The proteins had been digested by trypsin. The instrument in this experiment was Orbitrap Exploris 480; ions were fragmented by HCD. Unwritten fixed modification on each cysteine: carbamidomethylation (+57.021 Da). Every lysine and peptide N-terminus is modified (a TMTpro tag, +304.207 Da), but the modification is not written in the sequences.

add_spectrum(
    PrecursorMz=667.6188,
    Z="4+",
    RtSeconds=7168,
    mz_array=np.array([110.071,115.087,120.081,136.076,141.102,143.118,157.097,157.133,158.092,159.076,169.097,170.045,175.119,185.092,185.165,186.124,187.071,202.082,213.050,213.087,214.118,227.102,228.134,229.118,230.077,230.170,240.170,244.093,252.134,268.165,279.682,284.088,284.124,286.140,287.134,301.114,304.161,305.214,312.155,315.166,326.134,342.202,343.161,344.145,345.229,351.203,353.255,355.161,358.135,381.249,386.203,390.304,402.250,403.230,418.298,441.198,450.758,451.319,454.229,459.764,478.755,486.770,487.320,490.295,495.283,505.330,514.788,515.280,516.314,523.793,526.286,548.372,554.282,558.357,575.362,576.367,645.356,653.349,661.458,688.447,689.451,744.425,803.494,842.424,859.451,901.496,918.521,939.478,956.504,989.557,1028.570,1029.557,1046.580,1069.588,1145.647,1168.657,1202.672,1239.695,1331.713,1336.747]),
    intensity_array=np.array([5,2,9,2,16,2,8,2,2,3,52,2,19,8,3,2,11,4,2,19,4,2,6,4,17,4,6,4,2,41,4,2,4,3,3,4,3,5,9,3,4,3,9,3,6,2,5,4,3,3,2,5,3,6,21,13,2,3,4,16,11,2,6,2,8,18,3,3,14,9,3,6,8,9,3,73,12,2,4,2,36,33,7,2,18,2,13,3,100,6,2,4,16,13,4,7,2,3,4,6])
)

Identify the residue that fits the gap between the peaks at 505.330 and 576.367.
Delta = 71.037; match: alanine (A) (residue mass 71.037).

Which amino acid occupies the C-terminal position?
R, that is, arginine.

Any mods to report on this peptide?
Nope.

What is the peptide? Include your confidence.
ISAINDAGVGEPAVIPDVEIVER - almost certain, 99%

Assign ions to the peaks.
141.102,int PA-28
157.097,int GV
158.092,y1-17
159.076,int SA
169.097,int PA
175.119,y1
185.092,int PD-28
187.071,int DA
202.082,int ND-28
213.087,int PD
214.118,int GVG
227.102,int EP
228.134,int IN
229.118,int VE
230.077,int ND
244.093,int DAG
268.165,int PAV
284.124,int GEP
286.140,int VGE
287.134,y2-17
301.114,int NDA
304.161,y2
305.214,whole tag
312.155,int PDV
326.134,int DVE-18
342.202,int VEI
343.161,int IND
344.145,int DVE
355.161,int GEPA
358.135,int NDAG
381.249,int PAVI
386.203,y3-17
390.304,a1
403.230,y3
418.298,b1
441.198,int PDVE
478.755,y8(2+)
487.320,b2-18
505.330,b2
516.314,y4
548.372,a3
554.282,int PDVEI
558.357,b3-18
576.367,b3
645.356,y5
653.349,int PDVEIV
661.458,a4
689.451,b4
744.425,y6
803.494,b5
842.424,y7-17
859.451,y7
901.496,b6-17
918.521,b6
939.478,y8-17
956.504,y8
989.557,b7
1028.570,b8-18
1029.557,b8-17
1046.580,b8
1069.588,y9
1145.647,b9
1168.657,y10
1202.672,b10
1239.695,y11
1331.713,b11
1336.747,y12

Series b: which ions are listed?
b1, b2, b3, b4, b5, b6, b7, b8, b9, b10 and b11.

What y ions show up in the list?
y1, y2, y3, y4, y5, y6, y7, y8, y9, y10, y11 and y12.

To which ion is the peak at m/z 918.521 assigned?
The peak at m/z 918.521 belongs to b6, i.e. the first 6 residues (ISAIND), charge 1+.